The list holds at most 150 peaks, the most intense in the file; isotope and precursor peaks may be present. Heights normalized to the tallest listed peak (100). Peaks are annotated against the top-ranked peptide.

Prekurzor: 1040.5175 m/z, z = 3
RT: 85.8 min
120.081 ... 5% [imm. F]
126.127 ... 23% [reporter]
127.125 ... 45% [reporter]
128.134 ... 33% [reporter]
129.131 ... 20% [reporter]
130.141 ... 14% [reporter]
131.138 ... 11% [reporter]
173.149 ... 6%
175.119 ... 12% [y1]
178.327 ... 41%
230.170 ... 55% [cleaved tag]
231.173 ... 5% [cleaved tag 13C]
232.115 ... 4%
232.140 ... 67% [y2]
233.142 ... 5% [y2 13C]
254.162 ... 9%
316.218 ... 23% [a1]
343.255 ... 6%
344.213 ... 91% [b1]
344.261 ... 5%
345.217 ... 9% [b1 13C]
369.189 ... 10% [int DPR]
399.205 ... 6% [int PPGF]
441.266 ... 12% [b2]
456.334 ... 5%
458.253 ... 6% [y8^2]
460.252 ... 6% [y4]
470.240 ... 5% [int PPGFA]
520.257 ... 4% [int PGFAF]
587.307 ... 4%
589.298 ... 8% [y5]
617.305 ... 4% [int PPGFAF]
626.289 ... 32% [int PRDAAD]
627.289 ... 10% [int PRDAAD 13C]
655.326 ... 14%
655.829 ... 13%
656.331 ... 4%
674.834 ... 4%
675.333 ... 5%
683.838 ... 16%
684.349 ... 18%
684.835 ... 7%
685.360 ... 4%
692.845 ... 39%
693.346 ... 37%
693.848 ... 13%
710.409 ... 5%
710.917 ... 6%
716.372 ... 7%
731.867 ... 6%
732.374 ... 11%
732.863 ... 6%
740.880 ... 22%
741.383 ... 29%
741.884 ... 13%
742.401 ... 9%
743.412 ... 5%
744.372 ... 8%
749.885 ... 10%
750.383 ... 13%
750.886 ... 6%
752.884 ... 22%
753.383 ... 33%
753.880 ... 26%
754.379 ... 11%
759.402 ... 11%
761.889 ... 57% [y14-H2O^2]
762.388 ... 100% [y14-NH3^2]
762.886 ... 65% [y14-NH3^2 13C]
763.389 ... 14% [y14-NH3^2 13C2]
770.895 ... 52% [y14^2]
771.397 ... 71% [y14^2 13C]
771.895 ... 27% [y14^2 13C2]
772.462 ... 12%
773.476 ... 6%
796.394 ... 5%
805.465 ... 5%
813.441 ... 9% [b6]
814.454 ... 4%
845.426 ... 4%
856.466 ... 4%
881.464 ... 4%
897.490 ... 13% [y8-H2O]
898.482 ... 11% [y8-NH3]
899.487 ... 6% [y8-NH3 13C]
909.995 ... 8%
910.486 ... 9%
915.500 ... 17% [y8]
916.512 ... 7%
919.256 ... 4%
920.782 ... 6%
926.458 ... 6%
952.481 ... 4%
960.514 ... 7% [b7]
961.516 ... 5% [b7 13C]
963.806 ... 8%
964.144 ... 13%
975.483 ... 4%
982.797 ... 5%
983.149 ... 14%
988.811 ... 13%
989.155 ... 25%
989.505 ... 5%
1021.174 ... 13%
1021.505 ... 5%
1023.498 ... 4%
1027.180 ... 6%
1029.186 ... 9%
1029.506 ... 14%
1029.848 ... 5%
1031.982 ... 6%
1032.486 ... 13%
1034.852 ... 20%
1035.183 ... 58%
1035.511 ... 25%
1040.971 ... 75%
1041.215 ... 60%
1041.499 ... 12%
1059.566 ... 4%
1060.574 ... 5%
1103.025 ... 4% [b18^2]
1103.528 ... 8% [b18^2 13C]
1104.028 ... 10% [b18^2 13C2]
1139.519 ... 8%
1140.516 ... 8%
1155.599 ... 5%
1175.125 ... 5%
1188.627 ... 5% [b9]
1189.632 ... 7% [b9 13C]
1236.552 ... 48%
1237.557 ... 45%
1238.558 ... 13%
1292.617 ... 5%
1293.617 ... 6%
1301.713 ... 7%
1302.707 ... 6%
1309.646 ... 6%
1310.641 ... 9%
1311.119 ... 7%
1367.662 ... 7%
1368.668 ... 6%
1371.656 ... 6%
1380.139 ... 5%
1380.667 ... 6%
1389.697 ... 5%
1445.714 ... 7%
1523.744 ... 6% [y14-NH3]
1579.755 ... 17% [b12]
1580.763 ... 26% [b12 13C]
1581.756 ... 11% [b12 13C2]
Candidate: (+229.16)-NPPGFAFVEFEDPRDAADAVRELDGR (0.90)
Monoisotopic mass: 3118.5311 Da
Backbone bonds with an ion: 11 of 25
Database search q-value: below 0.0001
Protein match: Serine/arginine-rich splicing factor 3 (SRSF3, P84103)
Protein's organism: Homo sapiens
Residues whose order the peaks leave open: P3-A6, V8-E9, F10-D12, P13-D18, A19-R21, L23-D24

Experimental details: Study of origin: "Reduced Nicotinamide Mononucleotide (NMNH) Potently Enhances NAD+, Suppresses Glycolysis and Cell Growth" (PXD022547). The origin of the sample is Homo sapiens. Conditions of this sample: material: cultured cells. The sample was digested using trypsin. The fragmentation method was HCD, and the measurements were made on Orbitrap Fusion Lumos.